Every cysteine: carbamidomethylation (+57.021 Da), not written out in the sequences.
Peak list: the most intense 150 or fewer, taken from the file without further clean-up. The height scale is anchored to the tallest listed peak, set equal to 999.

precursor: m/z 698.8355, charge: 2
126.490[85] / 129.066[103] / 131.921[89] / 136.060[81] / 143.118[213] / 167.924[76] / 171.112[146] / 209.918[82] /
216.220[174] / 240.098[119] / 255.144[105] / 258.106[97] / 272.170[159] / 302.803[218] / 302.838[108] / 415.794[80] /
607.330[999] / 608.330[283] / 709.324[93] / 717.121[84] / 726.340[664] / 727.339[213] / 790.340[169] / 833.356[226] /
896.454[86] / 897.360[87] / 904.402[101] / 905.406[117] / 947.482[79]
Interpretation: RM(+15.99)IEEDPTHPR
Match probability: 60%
Other contenders: another sequence or form (prob. 40%)
Fragment annotation: y2 = 272.170; y5 = 607.330; b6 = 790.340; y2-17 = 255.144; b6-64 = 726.340; y5+i = 608.330; b6-64+i = 727.339

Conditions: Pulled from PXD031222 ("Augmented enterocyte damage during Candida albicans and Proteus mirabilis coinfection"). The study's record names Candida albicans and Proteus mirabilis HI4320. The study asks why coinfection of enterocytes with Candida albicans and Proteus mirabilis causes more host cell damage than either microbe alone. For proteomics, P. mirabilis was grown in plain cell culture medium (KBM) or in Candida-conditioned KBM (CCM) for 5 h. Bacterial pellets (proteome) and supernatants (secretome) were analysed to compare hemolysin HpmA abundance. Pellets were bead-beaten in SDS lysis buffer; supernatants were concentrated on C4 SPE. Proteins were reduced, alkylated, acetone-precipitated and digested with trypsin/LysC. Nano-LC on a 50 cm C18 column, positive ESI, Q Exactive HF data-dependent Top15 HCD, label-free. Sample details: strain: HI4320; medium: KBM cell culture medium; treatment: none (unconditioned medium); time: 5 h. The proteins underwent trypsin digestion. Tandem mass spectra were obtained on Q Exactive HF.